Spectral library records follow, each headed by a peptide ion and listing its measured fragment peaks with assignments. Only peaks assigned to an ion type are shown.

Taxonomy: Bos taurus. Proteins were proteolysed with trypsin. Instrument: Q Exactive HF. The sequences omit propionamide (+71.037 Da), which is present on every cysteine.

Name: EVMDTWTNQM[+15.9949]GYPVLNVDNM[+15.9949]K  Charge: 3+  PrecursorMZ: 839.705
mass 197.128 | ab 18 | id int PV
mass 201.123 | ab 28 | id a2
mass 205.064 | ab 8 | id int M[+15.9949]G
mass 211.108 | ab 6 | id b2-H2O
mass 217.083 | ab 4 | id int DT
mass 228.133 | ab 5 | id int LN
mass 229.117 | ab 24 | id b2
mass 231.115 | ab 3 | id int VM
mass 243.108 | ab 6 | id int NQ
mass 247.075 | ab 9 | id int MD
mass 276.103 | ab 5 | id int QM[+15.9949]
mass 294.146 | ab 4 | id y2
mass 310.214 | ab 4 | id int PVL
mass 330.111 | ab 4 | id int MDT-H2O
mass 333.123 | ab 3 | id int QM[+15.9949]G
mass 342.145 | ab 11 | id b3-H2O
mass 348.123 | ab 7 | id int MDT
mass 360.157 | ab 3 | id b3
mass 368.128 | ab 3 | id int M[+15.9949]GY
mass 408.190 | ab 9 | id y3
mass 424.253 | ab 6 | id int PVLN
mass 457.175 | ab 7 | id b4-H2O
mass 459.217 | ab 6 | id y4-CH4SO
mass 523.271 | ab 11 | id y9 2+
mass 523.771 | ab 13 | id y9 2+ isotope
mass 558.212 | ab 14 | id b5-H2O
mass 576.230 | ab 8 | id b5
mass 622.286 | ab 11 | id y5
mass 638.345 | ab 9 | id int PVLNVD
mass 672.330 | ab 12 | id y6-CH4SO
mass 719.301 | ab 5 | id y6-NH3
mass 736.326 | ab 21 | id y6
mass 744.300 | ab 6 | id b6-H2O
mass 762.311 | ab 4 | id b6
mass 785.415 | ab 9 | id y7-CH4SO
mass 832.380 | ab 4 | id y7-NH3
mass 845.347 | ab 3 | id b7-H2O
mass 849.411 | ab 30 | id y7
mass 884.486 | ab 4 | id y8-CH4SO
mass 948.483 | ab 5 | id y8
mass 981.535 | ab 55 | id y9-CH4SO
mass 1027.520 | ab 4 | id y9-H2O
mass 1028.509 | ab 7 | id y9-NH3
mass 1045.532 | ab 100 | id y9
mass 1265.632 | ab 7 | id y11
mass 1292.486 | ab 4 | id b11-NH3
mass 1348.646 | ab 5 | id y12-CH4SO
Probability: 99%

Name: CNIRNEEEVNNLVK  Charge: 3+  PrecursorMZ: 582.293
mass 129.102 | ab 67 | id y1-H2O
mass 130.086 | ab 40 | id y1-NH3
mass 147.059 | ab 94 | id a1
mass 147.113 | ab 100 | id y1
mass 246.180 | ab 48 | id y2
mass 289.096 | ab 44 | id b2
mass 328.162 | ab 21 | id int VNN
mass 342.177 | ab 34 | id int NNL
mass 401.182 | ab 38 | id b6 2+
mass 530.230 | ab 27 | id b8 2+
mass 570.315 | ab 17 | id y5-NH3
mass 587.345 | ab 88 | id y5
mass 672.341 | ab 50 | id y11 2+
mass 686.415 | ab 63 | id y6
mass 728.893 | ab 62 | id y12 2+
mass 729.391 | ab 69 | id y12 2+ isotope
mass 784.332 | ab 25 | id b6-NH3
mass 785.911 | ab 55 | id y13 2+
mass 801.361 | ab 33 | id b6
mass 815.458 | ab 48 | id y7
mass 930.413 | ab 29 | id b7
mass 944.498 | ab 34 | id y8
mass 1059.450 | ab 42 | id b8
Probability: 99%

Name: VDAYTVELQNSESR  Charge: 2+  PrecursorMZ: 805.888
mass 175.118 | ab 23 | id y1
mass 215.102 | ab 41 | id b2
mass 286.139 | ab 49 | id b3
mass 478.224 | ab 20 | id y4
mass 592.268 | ab 21 | id y5
mass 720.325 | ab 31 | id y6
mass 833.413 | ab 44 | id y7
mass 962.458 | ab 100 | id y8
mass 1061.529 | ab 67 | id y9
mass 1162.565 | ab 72 | id y10
Probability: 99%

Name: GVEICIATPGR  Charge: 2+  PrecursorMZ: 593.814
mass 84.045 | ab 13 | id imm(E-H2O)
mass 86.097 | ab 76 | id imm(L/I)
mass 102.055 | ab 15 | id imm(E)
mass 129.102 | ab 100 | id a2
mass 157.097 | ab 32 | id b2
mass 175.118 | ab 16 | id y1
mass 258.144 | ab 27 | id a3
mass 286.140 | ab 30 | id b3
mass 312.162 | ab 8 | id y3-NH3
mass 329.190 | ab 22 | id y3
mass 381.212 | ab 24 | id b4-H2O
mass 399.223 | ab 4 | id b4
mass 430.237 | ab 17 | id y4
mass 483.267 | ab 7 | id y5-H2O
mass 501.275 | ab 31 | id y5
mass 614.359 | ab 26 | id y6
mass 788.405 | ab 40 | id y7
mass 901.480 | ab 7 | id y8
Probability: 99%